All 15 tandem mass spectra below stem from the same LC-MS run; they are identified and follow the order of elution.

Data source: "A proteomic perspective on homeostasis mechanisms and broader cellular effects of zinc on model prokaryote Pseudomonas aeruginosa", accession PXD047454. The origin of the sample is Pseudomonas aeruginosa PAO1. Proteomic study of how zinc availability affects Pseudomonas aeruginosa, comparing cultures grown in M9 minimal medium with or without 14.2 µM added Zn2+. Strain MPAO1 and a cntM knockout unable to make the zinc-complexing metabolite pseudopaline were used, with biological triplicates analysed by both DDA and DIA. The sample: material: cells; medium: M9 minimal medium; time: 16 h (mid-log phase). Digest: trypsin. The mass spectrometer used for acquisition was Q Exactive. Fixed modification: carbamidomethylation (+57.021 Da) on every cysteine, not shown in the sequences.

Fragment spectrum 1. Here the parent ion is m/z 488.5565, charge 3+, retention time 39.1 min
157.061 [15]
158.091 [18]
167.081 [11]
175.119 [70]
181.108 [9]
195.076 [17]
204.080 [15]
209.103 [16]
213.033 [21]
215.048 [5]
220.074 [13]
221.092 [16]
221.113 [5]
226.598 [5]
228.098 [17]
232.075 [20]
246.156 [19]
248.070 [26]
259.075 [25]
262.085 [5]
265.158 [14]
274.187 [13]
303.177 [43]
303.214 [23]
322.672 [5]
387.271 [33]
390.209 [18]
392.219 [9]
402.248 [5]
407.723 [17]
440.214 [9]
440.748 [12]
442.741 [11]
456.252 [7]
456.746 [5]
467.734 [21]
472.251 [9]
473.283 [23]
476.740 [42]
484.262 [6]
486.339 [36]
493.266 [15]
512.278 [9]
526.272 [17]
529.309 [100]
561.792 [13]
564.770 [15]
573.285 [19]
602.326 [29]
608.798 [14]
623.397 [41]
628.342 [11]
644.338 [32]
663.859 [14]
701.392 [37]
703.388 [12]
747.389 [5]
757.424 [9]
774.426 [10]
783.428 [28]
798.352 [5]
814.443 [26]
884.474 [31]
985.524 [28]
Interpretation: SCACTTCHVIVR (0.99)
Modifications: only the fixed ones
Calculated monoisotopic mass: 1462.6479 Da
Precursor mass error: -0.2 ppm
Intensity explained: 35%
Protein match: 2Fe-2S ferredoxin (fdx, Q51383)
Assigned peaks:
157.061 [15] <?>
158.091 [18] <y1-NH3>
167.081 [11] <?>
175.119 [70] <y1>
181.108 [9] <?>
195.076 [17] <?>
204.080 [15] <?>
209.103 [16] <?>
213.033 [21] <?>
215.048 [5] <?>
220.074 [13] <a2>
221.092 [16] <?>
221.113 [5] <?>
226.598 [5] <?>
228.098 [17] <?>
232.075 [20] <?>
246.156 [19] <?>
248.070 [26] <b2>
259.075 [25] <?>
262.085 [5] <?>
265.158 [14] <?>
274.187 [13] <y2>
303.177 [43] <?>
303.214 [23] <?>
322.672 [5] <?>
387.271 [33] <y3>
390.209 [18] <?>
392.219 [9] <y6²⁺>
402.248 [5] <?>
407.723 [17] <?>
440.214 [9] <?>
440.748 [12] <?>
442.741 [11] <y7²⁺>
456.252 [7] <?>
456.746 [5] <?>
467.734 [21] <?>
472.251 [9] <?>
473.283 [23] <?>
476.740 [42] <?>
484.262 [6] <y8-H2O²⁺>
486.339 [36] <y4>
493.266 [15] <y8²⁺>
512.278 [9] <?>
526.272 [17] <?>
529.309 [100] <?>
561.792 [13] <?>
564.770 [15] <y9-NH3²⁺>
573.285 [19] <y9²⁺>
602.326 [29] <?>
608.798 [14] <y10²⁺>
623.397 [41] <y5>
628.342 [11] <?>
644.338 [32] <?>
663.859 [14] <?>
701.392 [37] <?>
703.388 [12] <?>
747.389 [5] <?>
757.424 [9] <?>
774.426 [10] <?>
783.428 [28] <y6>
798.352 [5] <?>
814.443 [26] <?>
884.474 [31] <y7>
985.524 [28] <y8>
Probably mixed in: YGIDPEKR (2+), giving 221.092 is b2, 303.214 is y2, 529.309 is y4, 644.338 is y5, 757.424 is y6, 814.443 is y7

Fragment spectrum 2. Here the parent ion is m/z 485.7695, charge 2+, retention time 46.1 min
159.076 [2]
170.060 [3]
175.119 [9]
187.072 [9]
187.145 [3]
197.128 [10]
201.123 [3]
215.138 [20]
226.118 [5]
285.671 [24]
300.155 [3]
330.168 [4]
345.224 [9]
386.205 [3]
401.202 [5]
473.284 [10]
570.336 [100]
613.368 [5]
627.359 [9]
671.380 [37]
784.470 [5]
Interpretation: ADITPQVAR (0.99)
Modifications: none
Calculated monoisotopic mass: 969.5243 Da
Precursor mass error: +0.1 ppm
Intensity explained: 92%
Protein match: ATP phosphoribosyltransferase regulatory subunit (hisZ, Q9HUM5)
Assigned peaks:
159.076 [2] <a2>
170.060 [3] <?>
175.119 [9] <y1>
187.072 [9] <b2>
187.145 [3] <IT-CO internal>
197.128 [10] <IT-H2O internal>
201.123 [3] <?>
215.138 [20] <IT internal>
226.118 [5] <PQ internal>
285.671 [24] <y5²⁺>
300.155 [3] <b3>
330.168 [4] <DIT internal>
345.224 [9] <y3>
386.205 [3] <?>
401.202 [5] <b4>
473.284 [10] <y4>
570.336 [100] <y5>
613.368 [5] <?>
627.359 [9] <?>
671.380 [37] <y6>
784.470 [5] <y7>

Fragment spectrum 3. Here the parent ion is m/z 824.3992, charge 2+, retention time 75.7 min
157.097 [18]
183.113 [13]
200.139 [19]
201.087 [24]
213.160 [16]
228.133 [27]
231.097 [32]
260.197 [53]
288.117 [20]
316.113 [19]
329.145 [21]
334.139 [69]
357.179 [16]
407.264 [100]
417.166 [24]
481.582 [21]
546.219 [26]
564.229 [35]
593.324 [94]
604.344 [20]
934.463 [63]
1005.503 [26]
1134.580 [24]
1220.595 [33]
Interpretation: VGAEASQANGEWTVTK (0.90)
Modifications: none
Calculated monoisotopic mass: 1646.7900 Da
Precursor mass error: -3.7 ppm
Intensity explained: 28%
Protein match: 2-methylaconitate cis-trans isomerase PrpF (PA0793, Q9I5E5)
Assigned peaks:
157.097 [18] <b2>
183.113 [13] <?>
200.139 [19] <a3>
201.087 [24] <?>
213.160 [16] <?>
228.133 [27] <b3>
231.097 [32] <?>
260.197 [53] <?>
288.117 [20] <?>
316.113 [19] <?>
329.145 [21] <GAEA internal>
334.139 [69] <?>
357.179 [16] <b4>
407.264 [100] <?>
417.166 [24] <?>
481.582 [21] <?>
546.219 [26] <?>
564.229 [35] <?>
593.324 [94] <?>
604.344 [20] <?>
934.463 [63] <y8>
1005.503 [26] <y9>
1134.580 [24] <?>
1220.595 [33] <y11>

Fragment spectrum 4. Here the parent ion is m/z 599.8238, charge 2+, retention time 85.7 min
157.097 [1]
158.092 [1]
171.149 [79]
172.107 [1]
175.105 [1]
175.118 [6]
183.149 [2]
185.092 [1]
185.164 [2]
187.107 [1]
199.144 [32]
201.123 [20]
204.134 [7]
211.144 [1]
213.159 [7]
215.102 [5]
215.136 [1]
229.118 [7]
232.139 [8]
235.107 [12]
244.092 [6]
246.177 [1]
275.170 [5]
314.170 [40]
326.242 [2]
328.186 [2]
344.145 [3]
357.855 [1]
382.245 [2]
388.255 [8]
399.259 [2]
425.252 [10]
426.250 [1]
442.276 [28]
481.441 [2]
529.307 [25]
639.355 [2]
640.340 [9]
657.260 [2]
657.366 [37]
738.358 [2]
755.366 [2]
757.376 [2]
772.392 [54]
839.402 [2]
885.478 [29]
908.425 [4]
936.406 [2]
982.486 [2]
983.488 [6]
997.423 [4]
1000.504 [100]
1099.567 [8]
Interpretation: VVDIDQSPIGR (0.99)
Modifications: none
Calculated monoisotopic mass: 1197.6354 Da
Precursor mass error: -1.9 ppm
Intensity explained: 87%
Protein match: UvrABC system protein A (uvrA, Q9HWG0)
Assigned peaks:
157.097 [1] <SP-CO internal>
158.092 [1] <y1-NH3>
171.149 [79] <a2>
172.107 [1] <?>
175.105 [1] <?>
175.118 [6] <y1>
183.149 [2] <PI-CO internal>
185.092 [1] <SP internal>
185.164 [2] <?>
187.107 [1] <VD-CO internal>
199.144 [32] <b2>
201.123 [20] <DI-CO internal>
204.134 [7] <?>
211.144 [1] <PI internal>
213.159 [7] <?>
215.102 [5] <VD internal>
215.136 [1] <?>
229.118 [7] <DI internal>
232.139 [8] <y2>
235.107 [12] <?>
244.092 [6] <DQ internal>
246.177 [1] <?>
275.170 [5] <?>
314.170 [40] <b3>
326.242 [2] <?>
328.186 [2] <VDI internal>
344.145 [3] <DID internal>
357.855 [1] <?>
382.245 [2] <?>
388.255 [8] <?>
399.259 [2] <?>
425.252 [10] <y4-NH3>
426.250 [1] <?>
442.276 [28] <y4>
481.441 [2] <?>
529.307 [25] <y5>
639.355 [2] <y6-H2O>
640.340 [9] <y6-NH3>
657.260 [2] <?>
657.366 [37] <y6>
738.358 [2] <?>
755.366 [2] <y7-NH3>
757.376 [2] <b7>
772.392 [54] <y7>
839.402 [2] <?>
885.478 [29] <y8>
908.425 [4] <?>
936.406 [2] <?>
982.486 [2] <y9-H2O>
983.488 [6] <?>
997.423 [4] <?>
1000.504 [100] <y9>
1099.567 [8] <y10>

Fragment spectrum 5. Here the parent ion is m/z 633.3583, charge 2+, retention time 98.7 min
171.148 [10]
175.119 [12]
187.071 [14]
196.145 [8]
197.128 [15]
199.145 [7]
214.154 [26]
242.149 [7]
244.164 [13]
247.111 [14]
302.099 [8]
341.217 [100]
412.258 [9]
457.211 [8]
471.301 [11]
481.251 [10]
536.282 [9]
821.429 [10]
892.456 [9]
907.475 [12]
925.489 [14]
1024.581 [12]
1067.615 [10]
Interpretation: QLVDEGLVAPPK (0.90)
Modifications: none
Calculated monoisotopic mass: 1264.7027 Da
Precursor mass error: -0.5 ppm
Intensity explained: 62%
Protein match: Flavohemoglobin expression-modulating QEGLA motif protein (PA3697, Q9HXU3)
Assigned peaks:
171.148 [10] <?>
175.119 [12] <?>
187.071 [14] <EG internal>
196.145 [8] <?>
197.128 [15] <?>
199.145 [7] <?>
214.154 [26] <a2>
242.149 [7] <b2>
244.164 [13] <y2>
247.111 [14] <?>
302.099 [8] <DEG internal>
341.217 [100] <b3>
412.258 [9] <y4>
457.211 [8] <?>
471.301 [11] <?>
481.251 [10] <?>
536.282 [9] <?>
821.429 [10] <?>
892.456 [9] <?>
907.475 [12] <b9-H2O>
925.489 [14] <b9>
1024.581 [12] <y10>
1067.615 [10] <?>

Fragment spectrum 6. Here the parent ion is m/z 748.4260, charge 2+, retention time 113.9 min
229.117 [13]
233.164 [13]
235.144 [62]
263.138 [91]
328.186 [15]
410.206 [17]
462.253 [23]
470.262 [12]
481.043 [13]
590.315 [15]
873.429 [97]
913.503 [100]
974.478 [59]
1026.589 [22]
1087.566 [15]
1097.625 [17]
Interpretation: LDVAALPGDRVELK (0.90)
Modifications: none
Calculated monoisotopic mass: 1494.8406 Da
Precursor mass error: -2.1 ppm
Intensity explained: 31%
Protein match: Fimbrial assembly protein PilQ (pilQ, P34750)
Assigned peaks:
229.117 [13] <b2>
233.164 [13] <?>
235.144 [62] <?>
263.138 [91] <?>
328.186 [15] <b3>
410.206 [17] <?>
462.253 [23] <?>
470.262 [12] <b5>
481.043 [13] <?>
590.315 [15] <?>
873.429 [97] <?>
913.503 [100] <y8>
974.478 [59] <?>
1026.589 [22] <y9>
1087.566 [15] <?>
1097.625 [17] <y10>
Probably mixed in: VYFITPADGATVDK (2+), giving 263.138 is b2, 410.206 is b3, 462.253 is y4, 590.315 is y6, 873.429 is y9, 974.478 is y10, 1087.566 is y11

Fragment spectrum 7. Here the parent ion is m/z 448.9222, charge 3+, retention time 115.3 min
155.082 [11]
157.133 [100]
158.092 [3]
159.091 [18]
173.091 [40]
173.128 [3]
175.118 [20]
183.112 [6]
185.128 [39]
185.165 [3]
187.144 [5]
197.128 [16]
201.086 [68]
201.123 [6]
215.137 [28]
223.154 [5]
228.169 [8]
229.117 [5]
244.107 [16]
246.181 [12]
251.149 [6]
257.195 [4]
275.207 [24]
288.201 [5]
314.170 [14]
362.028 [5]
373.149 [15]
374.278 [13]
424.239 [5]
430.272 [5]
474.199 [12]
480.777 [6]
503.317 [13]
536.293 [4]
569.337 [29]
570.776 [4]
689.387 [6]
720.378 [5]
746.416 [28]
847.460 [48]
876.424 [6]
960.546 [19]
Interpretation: ALAELTGWEVKK (0.99)
Modifications: none
Calculated monoisotopic mass: 1343.7449 Da
Precursor mass error: -0.1 ppm
Intensity explained: 82%
Protein match: Succinate--CoA ligase [ADP-forming] subunit alpha (sucD, Q51567)
Assigned peaks:
155.082 [11] <?>
157.133 [100] <a2>
158.092 [3] <?>
159.091 [18] <immonium W>
173.091 [40] <AE-CO internal>
173.128 [3] <?>
175.118 [20] <?>
183.112 [6] <?>
185.128 [39] <b2>
185.165 [3] <?>
187.144 [5] <LT-CO internal>
197.128 [16] <LT-H2O internal>
201.086 [68] <AE internal>
201.123 [6] <EV-CO internal>
215.137 [28] <LT internal>
223.154 [5] <?>
228.169 [8] <a3>
229.117 [5] <EV internal>
244.107 [16] <GW internal>
246.181 [12] <?>
251.149 [6] <?>
257.195 [4] <y2-H2O>
275.207 [24] <y2>
288.201 [5] <?>
314.170 [14] <LAE internal>
362.028 [5] <?>
373.149 [15] <GWE internal>
374.278 [13] <y3>
424.239 [5] <y7²⁺>
430.272 [5] <?>
474.199 [12] <TGWE internal>
480.777 [6] <y8²⁺>
503.317 [13] <y4>
536.293 [4] <y9-H2O²⁺>
569.337 [29] <?>
570.776 [4] <?>
689.387 [6] <y5>
720.378 [5] <?>
746.416 [28] <y6>
847.460 [48] <y7>
876.424 [6] <?>
960.546 [19] <y8>

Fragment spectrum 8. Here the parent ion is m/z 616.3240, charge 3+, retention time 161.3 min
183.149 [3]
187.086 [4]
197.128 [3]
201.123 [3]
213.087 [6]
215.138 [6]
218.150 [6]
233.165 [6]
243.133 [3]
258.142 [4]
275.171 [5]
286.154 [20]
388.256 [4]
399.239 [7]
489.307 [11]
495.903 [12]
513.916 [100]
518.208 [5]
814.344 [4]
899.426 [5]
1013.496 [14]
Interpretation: VWLYDPDLEQVTIQK (0.90)
Modifications: none
Calculated monoisotopic mass: 1845.9513 Da
Precursor mass error: -0.6 ppm
Intensity explained: 22%
Protein match: Outer-membrane lipoprotein carrier protein (lolA, Q9I0M4)
Assigned peaks:
183.149 [3] <?>
187.086 [4] <?>
197.128 [3] <?>
201.123 [3] <?>
213.087 [6] <?>
215.138 [6] <?>
218.150 [6] <?>
233.165 [6] <?>
243.133 [3] <?>
258.142 [4] <y2-NH3>
275.171 [5] <y2>
286.154 [20] <b2>
388.256 [4] <y3>
399.239 [7] <b3>
489.307 [11] <y4>
495.903 [12] <?>
513.916 [100] <?>
518.208 [5] <?>
814.344 [4] <?>
899.426 [5] <?>
1013.496 [14] <?>

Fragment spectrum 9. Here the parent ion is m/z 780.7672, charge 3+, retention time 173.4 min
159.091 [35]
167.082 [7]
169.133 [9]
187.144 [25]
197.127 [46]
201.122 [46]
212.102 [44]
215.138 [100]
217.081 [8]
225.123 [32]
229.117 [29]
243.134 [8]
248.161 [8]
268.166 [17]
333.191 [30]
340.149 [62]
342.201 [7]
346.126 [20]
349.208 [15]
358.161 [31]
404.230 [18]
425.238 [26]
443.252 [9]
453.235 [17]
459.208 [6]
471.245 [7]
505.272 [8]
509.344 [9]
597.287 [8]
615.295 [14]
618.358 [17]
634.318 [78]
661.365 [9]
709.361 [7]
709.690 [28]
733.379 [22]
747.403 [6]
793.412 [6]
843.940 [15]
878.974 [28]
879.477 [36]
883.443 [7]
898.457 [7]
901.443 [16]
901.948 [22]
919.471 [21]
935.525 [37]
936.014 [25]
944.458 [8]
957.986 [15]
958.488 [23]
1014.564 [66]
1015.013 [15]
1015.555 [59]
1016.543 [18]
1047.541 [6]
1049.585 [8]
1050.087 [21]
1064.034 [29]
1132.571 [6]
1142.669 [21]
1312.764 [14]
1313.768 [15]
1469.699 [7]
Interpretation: EIDILSEEVGLKPVALPGMTTK (0.90)
Modifications: none
Calculated monoisotopic mass: 2339.2658 Da
Precursor mass error: +6.0 ppm
Intensity explained: 46%
Protein match: Ribosomal large subunit pseudouridine synthase B (rluB, Q9HZ55)
Assigned peaks:
159.091 [35] <?>
167.082 [7] <?>
169.133 [9] <?>
187.144 [25] <?>
197.127 [46] <?>
201.122 [46] <?>
212.102 [44] <?>
215.138 [100] <a2>
217.081 [8] <?>
225.123 [32] <b2-H2O>
229.117 [29] <?>
243.134 [8] <b2>
248.161 [8] <y2>
268.166 [17] <PVA internal>
333.191 [30] <?>
340.149 [62] <b3-H2O>
342.201 [7] <IDI internal>
346.126 [20] <SEE internal>
349.208 [15] <y3>
358.161 [31] <b3>
404.230 [18] <?>
425.238 [26] <?>
443.252 [9] <a4>
453.235 [17] <b4-H2O>
459.208 [6] <LSEE internal>
471.245 [7] <b4>
505.272 [8] <?>
509.344 [9] <?>
597.287 [8] <?>
615.295 [14] <?>
618.358 [17] <?>
634.318 [78] <y6>
661.365 [9] <?>
709.361 [7] <?>
709.690 [28] <?>
733.379 [22] <?>
747.403 [6] <y7>
793.412 [6] <?>
843.940 [15] <?>
878.974 [28] <y17²⁺>
879.477 [36] <y17²⁺ iso1>
883.443 [7] <?>
898.457 [7] <?>
901.443 [16] <?>
901.948 [22] <?>
919.471 [21] <?>
935.525 [37] <y18²⁺>
936.014 [25] <?>
944.458 [8] <?>
957.986 [15] <?>
958.488 [23] <?>
1014.564 [66] <y10>
1015.013 [15] <?>
1015.555 [59] <?>
1016.543 [18] <?>
1047.541 [6] <?>
1049.585 [8] <y20²⁺>
1050.087 [21] <?>
1064.034 [29] <?>
1132.571 [6] <?>
1142.669 [21] <y11>
1312.764 [14] <y13>
1313.768 [15] <y13 iso1>
1469.699 [7] <?>

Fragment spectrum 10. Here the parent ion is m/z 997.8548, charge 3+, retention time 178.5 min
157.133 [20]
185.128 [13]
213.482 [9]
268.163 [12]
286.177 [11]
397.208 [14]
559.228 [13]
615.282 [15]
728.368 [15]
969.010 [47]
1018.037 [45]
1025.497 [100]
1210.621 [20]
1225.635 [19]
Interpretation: ALTEQEATIVAELNAVQGKPAEIGGYYR (0.90)
Modifications: none
Calculated monoisotopic mass: 2990.5349 Da
Precursor mass error: +2.6 ppm
Intensity explained: 75%
Protein match: Isocitrate dehydrogenase [NADP] (idh, Q9I0L4)
Assigned peaks:
157.133 [20] <a2>
185.128 [13] <b2>
213.482 [9] <?>
268.163 [12] <b3-H2O>
286.177 [11] <b3>
397.208 [14] <b4-H2O>
559.228 [13] <?>
615.282 [15] <y5>
728.368 [15] <y6>
969.010 [47] <?>
1018.037 [45] <y19²⁺>
1025.497 [100] <y9>
1210.621 [20] <y11>
1225.635 [19] <?>

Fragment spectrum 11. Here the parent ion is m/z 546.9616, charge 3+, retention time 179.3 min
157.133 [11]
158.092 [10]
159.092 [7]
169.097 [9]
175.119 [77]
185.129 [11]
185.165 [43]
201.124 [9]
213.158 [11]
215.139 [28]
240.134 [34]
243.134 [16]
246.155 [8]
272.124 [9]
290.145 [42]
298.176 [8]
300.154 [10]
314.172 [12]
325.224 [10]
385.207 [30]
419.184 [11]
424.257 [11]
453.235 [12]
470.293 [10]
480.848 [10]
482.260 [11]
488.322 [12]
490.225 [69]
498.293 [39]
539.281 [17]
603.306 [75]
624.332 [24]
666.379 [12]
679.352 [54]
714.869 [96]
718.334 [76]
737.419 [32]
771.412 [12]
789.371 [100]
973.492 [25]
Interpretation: IEAALPAALADLAEDR (0.99)
Modifications: none
Calculated monoisotopic mass: 1637.8625 Da
Precursor mass error: +0.3 ppm
Intensity explained: 70%
Protein match: Arginine biosynthesis bifunctional protein ArgJ (argJ, Q9HW04)
Assigned peaks:
157.133 [11] <AL-CO internal>
158.092 [10] <y1-NH3>
159.092 [7] <?>
169.097 [9] <PA internal>
175.119 [77] <y1>
185.129 [11] <AL internal>
185.165 [43] <?>
201.124 [9] <?>
213.158 [11] <?>
215.139 [28] <a2>
240.134 [34] <PAA internal>
243.134 [16] <b2>
246.155 [8] <?>
272.124 [9] <EAA internal>
290.145 [42] <y2>
298.176 [8] <?>
300.154 [10] <LAD internal>
314.172 [12] <b3>
325.224 [10] <?>
385.207 [30] <b4>
419.184 [11] <y3>
424.257 [11] <PAALA internal>
453.235 [12] <?>
470.293 [10] <a5>
480.848 [10] <?>
482.260 [11] <?>
488.322 [12] <?>
490.225 [69] <y4>
498.293 [39] <b5>
539.281 [17] <PAALAD internal>
603.306 [75] <y5>
624.332 [24] <?>
666.379 [12] <b7>
679.352 [54] <?>
714.869 [96] <?>
718.334 [76] <y6>
737.419 [32] <b8>
771.412 [12] <?>
789.371 [100] <y7>
973.492 [25] <y9>

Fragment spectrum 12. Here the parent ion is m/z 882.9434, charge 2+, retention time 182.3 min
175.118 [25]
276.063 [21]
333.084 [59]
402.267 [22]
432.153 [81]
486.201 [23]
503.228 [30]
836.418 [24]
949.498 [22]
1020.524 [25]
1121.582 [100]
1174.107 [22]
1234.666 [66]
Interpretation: VGCDVITAIDGFDALAK (0.90)
Modifications: only the fixed ones
Calculated monoisotopic mass: 1763.8764 Da
Precursor mass error: -2.3 ppm
Intensity explained: 81%
Protein match: Protein PilG (pilG, P46384)
Assigned peaks:
175.118 [25] <?>
276.063 [21] <CD internal>
333.084 [59] <GCD internal>
402.267 [22] <y4>
432.153 [81] <b4>
486.201 [23] <?>
503.228 [30] <?>
836.418 [24] <y8>
949.498 [22] <y9>
1020.524 [25] <y10>
1121.582 [100] <y11>
1174.107 [22] <?>
1234.666 [66] <y12>

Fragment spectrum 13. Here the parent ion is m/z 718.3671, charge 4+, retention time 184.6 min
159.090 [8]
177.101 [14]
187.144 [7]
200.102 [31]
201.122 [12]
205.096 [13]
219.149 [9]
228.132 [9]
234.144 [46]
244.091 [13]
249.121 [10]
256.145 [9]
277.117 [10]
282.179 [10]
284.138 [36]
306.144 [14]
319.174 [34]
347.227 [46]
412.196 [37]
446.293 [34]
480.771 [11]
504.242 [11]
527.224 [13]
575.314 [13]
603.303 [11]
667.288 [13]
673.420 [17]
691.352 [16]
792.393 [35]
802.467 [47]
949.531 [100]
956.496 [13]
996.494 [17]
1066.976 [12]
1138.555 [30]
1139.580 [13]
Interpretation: AAGFTPLAHGSQPWQDGTVFENLVLSK (0.90)
Modifications: none
Calculated monoisotopic mass: 2869.4399 Da
Precursor mass error: -0.2 ppm
Intensity explained: 74%
Protein match: Probable sugar-binding periplasmic protein (PA3190, Q9HZ48)
Assigned peaks:
159.090 [8] <immonium W>
177.101 [14] <GF-CO internal>
187.144 [7] <?>
200.102 [31] <b3>
201.122 [12] <TV internal>
205.096 [13] <GF internal>
219.149 [9] <?>
228.132 [9] <NL internal>
234.144 [46] <y2>
244.091 [13] <QD internal>
249.121 [10] <FT internal>
256.145 [9] <PW-CO internal>
277.117 [10] <FE internal>
282.179 [10] <PLA internal>
284.138 [36] <PW internal>
306.144 [14] <GFT internal>
319.174 [34] <?>
347.227 [46] <y3>
412.196 [37] <QPW internal>
446.293 [34] <y4>
480.771 [11] <?>
504.242 [11] <FENL internal>
527.224 [13] <PWQD internal>
575.314 [13] <?>
603.303 [11] <?>
667.288 [13] <?>
673.420 [17] <y6>
691.352 [16] <?>
792.393 [35] <?>
802.467 [47] <y7>
949.531 [100] <y8>
956.496 [13] <?>
996.494 [17] <?>
1066.976 [12] <?>
1138.555 [30] <b12>
1139.580 [13] <?>

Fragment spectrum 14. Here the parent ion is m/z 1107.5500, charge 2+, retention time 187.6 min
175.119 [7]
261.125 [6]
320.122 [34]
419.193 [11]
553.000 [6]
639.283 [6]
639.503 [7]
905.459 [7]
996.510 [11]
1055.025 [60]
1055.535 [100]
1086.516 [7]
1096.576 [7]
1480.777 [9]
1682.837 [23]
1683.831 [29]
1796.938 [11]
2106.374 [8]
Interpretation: DGFVLSDGSGALVLEELEHAR (0.90)
Modifications: none
Calculated monoisotopic mass: 2213.0964 Da
Precursor mass error: -5.0 ppm
Intensity explained: 36%
Protein match: 3-oxoacyl-[acyl-carrier-protein] synthase 2 (fabF1, G3XDA2)
Assigned peaks:
175.119 [7] <y1>
261.125 [6] <?>
320.122 [34] <b3>
419.193 [11] <b4>
553.000 [6] <?>
639.283 [6] <?>
639.503 [7] <?>
905.459 [7] <?>
996.510 [11] <y8>
1055.025 [60] <?>
1055.535 [100] <?>
1086.516 [7] <?>
1096.576 [7] <?>
1480.777 [9] <y14>
1682.837 [23] <y16>
1683.831 [29] <y16 iso1>
1796.938 [11] <?>
2106.374 [8] <?>

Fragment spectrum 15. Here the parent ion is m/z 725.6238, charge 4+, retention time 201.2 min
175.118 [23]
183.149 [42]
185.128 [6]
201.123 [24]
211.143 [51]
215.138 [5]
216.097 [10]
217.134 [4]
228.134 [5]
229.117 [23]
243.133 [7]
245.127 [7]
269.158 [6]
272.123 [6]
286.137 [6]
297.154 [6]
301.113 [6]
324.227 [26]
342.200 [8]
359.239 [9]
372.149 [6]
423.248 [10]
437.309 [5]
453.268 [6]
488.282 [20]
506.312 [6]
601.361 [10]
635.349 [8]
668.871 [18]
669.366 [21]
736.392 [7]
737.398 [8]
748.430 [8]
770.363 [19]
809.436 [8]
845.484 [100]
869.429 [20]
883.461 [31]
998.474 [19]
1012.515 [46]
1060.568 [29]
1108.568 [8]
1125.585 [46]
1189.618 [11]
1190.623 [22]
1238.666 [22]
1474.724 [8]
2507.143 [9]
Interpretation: GAGDADVALVEIGGTVGDIESQPFLEAIR (0.90)
Modifications: none
Calculated monoisotopic mass: 2898.4611 Da
Precursor mass error: +1.7 ppm
Intensity explained: 40%
Protein match: CTP synthase (pyrG, Q9HXZ4)
Assigned peaks:
175.118 [23] <y1>
183.149 [42] <?>
185.128 [6] <?>
201.123 [24] <?>
211.143 [51] <?>
215.138 [5] <?>
216.097 [10] <GGT internal>
217.134 [4] <?>
228.134 [5] <IGG internal>
229.117 [23] <?>
243.133 [7] <?>
245.127 [7] <?>
269.158 [6] <?>
272.123 [6] <VGD internal>
286.137 [6] <ADV internal>
297.154 [6] <?>
301.113 [6] <b4>
324.227 [26] <?>
342.200 [8] <LVE internal>
359.239 [9] <y3>
372.149 [6] <b5>
423.248 [10] <y7²⁺>
437.309 [5] <?>
453.268 [6] <?>
488.282 [20] <y4>
506.312 [6] <?>
601.361 [10] <y5>
635.349 [8] <?>
668.871 [18] <?>
669.366 [21] <?>
736.392 [7] <?>
737.398 [8] <?>
748.430 [8] <y6>
770.363 [19] <b9>
809.436 [8] <?>
845.484 [100] <y7>
869.429 [20] <b10>
883.461 [31] <?>
998.474 [19] <b11>
1012.515 [46] <?>
1060.568 [29] <y9>
1108.568 [8] <?>
1125.585 [46] <?>
1189.618 [11] <y10>
1190.623 [22] <?>
1238.666 [22] <?>
1474.724 [8] <?>
2507.143 [9] <?>
Probably mixed in: LPILEFTELFAR (2+), giving 211.143 is b2, 324.227 is b3, 437.309 is b4, 635.349 is y5, 736.392 is y6, 883.461 is y7, 1125.585 is y9, 1238.666 is y10